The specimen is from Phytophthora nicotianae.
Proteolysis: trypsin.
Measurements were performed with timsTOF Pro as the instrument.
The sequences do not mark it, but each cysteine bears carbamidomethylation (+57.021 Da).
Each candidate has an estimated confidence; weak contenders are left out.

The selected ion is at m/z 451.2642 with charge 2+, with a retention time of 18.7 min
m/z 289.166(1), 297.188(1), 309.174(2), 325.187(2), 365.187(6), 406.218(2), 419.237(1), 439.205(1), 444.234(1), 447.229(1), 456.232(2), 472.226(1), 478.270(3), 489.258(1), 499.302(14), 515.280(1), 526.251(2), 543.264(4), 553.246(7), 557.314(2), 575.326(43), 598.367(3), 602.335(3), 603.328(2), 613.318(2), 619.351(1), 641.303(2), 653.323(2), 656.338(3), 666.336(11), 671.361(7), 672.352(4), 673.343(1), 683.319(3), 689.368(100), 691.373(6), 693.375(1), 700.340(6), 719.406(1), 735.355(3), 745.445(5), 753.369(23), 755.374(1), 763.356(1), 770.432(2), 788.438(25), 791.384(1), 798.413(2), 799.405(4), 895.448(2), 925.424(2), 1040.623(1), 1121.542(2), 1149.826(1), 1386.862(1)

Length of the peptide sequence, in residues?
It has 8 residues.

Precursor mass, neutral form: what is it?
With 1.00728 as the proton mass, (m/z − 1.00728) × 2 = 900.514 Da.

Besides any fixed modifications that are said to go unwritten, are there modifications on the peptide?
None.

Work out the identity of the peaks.
365.19 = y3 +MSK; 478.27 = y4 +I; 575.33 = y5 +P; 689.37 = y6 +N; 788.44 = y7 +V; 557.31 = y5-H2O; 671.36 = y6-H2O; 770.43 = y7-H2O; 325.19 = internal NPI; 456.23 = internal NPIM

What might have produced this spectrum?
LVNPIMSK (99%)

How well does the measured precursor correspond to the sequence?
Theoretical m/z 451.2624; mass error +4.0 ppm.